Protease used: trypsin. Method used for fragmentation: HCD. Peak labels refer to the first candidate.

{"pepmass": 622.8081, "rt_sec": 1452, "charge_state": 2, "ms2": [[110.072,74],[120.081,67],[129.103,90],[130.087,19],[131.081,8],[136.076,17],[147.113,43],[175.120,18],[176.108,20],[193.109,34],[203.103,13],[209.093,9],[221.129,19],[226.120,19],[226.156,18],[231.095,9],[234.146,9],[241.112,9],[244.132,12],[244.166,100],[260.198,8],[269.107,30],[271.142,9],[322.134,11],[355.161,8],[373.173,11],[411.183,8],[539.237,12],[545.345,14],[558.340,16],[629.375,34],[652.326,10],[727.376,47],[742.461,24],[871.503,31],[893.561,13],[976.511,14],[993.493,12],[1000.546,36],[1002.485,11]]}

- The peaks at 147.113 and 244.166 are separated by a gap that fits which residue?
  Delta = 97.053; match: proline (P) (residue mass 97.053).

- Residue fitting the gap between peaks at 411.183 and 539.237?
  A gap of 128.054 fits glutamine (Q), residue mass 128.059.

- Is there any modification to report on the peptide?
  No, nothing to report.

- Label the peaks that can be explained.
  110.072 immonium H; 120.081 immonium F; 129.103 y1-H2O+; 130.087 y1-NH3+; 147.113 y1+; 226.156 y2-H2O+; 241.112 a2+; 244.166 y2+; 269.107 b2+; 271.142 internal AAQ; 322.134 b3-H2O+; 411.183 b4+; 539.237 b5+; 652.326 b6+; 976.511 y9+

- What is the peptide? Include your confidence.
  HMAAQIFSDPK
Posterior probability: 99%